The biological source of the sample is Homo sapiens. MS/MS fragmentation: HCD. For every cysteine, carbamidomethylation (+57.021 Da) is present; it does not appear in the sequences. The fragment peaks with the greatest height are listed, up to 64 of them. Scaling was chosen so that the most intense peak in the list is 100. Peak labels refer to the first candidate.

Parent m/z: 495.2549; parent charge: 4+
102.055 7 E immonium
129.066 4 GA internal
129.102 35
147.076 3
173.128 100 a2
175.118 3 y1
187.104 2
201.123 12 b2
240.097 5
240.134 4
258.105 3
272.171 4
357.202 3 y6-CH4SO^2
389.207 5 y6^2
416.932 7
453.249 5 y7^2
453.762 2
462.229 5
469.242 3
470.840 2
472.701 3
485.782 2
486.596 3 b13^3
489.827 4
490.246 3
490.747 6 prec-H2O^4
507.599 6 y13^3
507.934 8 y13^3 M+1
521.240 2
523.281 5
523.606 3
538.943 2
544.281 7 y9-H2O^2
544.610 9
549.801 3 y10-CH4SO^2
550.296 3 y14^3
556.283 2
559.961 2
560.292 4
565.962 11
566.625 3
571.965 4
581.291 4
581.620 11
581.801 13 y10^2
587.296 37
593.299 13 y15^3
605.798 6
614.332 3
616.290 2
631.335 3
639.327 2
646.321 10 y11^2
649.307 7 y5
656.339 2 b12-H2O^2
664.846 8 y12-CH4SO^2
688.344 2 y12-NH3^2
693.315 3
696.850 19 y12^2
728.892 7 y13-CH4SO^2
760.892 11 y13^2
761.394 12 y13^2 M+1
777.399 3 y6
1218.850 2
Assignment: SIEQKTEGAEKKQQM[Oxidation]AR - confident
Mods: oxidation on M15; Molecular formula: C80H140N26O30S; Source protein: 14-3-3 protein zeta/delta (YWHAZ, P63104); Species: Homo sapiens; Measured neutral mass: 1976.990 Da; Order taken from the database: S1-I2, G8-E10, Q14-A16